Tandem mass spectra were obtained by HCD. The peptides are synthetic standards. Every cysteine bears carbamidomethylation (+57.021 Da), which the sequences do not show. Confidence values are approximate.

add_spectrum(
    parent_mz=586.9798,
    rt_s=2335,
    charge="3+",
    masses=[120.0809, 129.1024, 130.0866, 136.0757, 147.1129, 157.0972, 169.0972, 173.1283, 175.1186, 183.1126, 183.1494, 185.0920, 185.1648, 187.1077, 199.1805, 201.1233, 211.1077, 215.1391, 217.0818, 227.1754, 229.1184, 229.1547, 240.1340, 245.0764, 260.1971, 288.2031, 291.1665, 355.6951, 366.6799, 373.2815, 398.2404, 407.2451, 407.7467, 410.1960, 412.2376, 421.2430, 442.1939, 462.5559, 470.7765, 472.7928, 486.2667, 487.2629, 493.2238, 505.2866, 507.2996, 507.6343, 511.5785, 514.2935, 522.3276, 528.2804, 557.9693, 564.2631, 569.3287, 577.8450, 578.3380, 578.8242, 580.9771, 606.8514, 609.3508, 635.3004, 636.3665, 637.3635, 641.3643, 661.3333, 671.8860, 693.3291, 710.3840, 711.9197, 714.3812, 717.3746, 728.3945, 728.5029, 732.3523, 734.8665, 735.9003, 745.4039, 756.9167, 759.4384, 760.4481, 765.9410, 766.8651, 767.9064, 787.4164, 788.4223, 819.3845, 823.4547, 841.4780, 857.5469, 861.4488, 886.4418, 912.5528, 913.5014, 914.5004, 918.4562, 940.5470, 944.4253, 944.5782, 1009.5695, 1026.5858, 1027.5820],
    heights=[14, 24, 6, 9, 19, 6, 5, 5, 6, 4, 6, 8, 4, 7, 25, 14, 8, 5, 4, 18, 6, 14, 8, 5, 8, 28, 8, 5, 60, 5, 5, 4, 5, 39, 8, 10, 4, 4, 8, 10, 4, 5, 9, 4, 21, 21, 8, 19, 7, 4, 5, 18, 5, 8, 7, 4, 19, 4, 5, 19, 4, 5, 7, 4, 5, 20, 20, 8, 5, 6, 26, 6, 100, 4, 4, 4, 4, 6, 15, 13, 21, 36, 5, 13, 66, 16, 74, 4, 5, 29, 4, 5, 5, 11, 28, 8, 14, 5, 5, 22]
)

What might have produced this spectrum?
ERELLSLVSPAASDSGK
How sure: almost certain, 99%
Next best: -

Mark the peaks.
732.3523 y8; 841.4780 b7; 819.3845 y9; 366.6799 y8 2+; 410.1960 y9 2+; 940.5470 b8; 728.3945 b6; 199.1805 internal LL-CO; 129.1024 y1-H2O; 1027.5820 b9; 710.3840 b6-H2O; 635.3004 y7; 514.2935 b9 2+; 147.1129 y1; 580.9771 prec-H2O 3+; 227.1754 internal LL; 564.2631 y6; 201.1233 internal LS; 918.4562 y10; 421.2430 b7 2+; 493.2238 y5; 412.2376 b7-H2O 2+; 240.1340 internal PAA; 291.1665 y3; 185.0920 internal SP; 470.7765 b8 2+; 641.3643 b5; 187.1077 y2-NH3; 157.0972 internal SP-CO; 130.0866 y1-NH3; 1009.5695 b9-H2O; 169.0972 internal PA; 173.1283 internal LS-CO; 355.6951 b6-H2O 2+; 912.5528 a8; 183.1126 internal LS-H2O; 528.2804 b4; 442.1939 internal PAASD; 505.2866 b9-H2O 2+

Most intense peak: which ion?
m/z 732.3523 is y8: the last 8 residues (PAASDSGK), charge 1+.

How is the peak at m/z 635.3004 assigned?
Identity of m/z 635.3004: y7 - the last 7 residues (AASDSGK), charge 1+.

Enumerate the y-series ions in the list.
y1, y3, y5, y6, y7, y8, y9 and y10.

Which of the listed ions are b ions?
b4, b5, b6, b7, b8 and b9.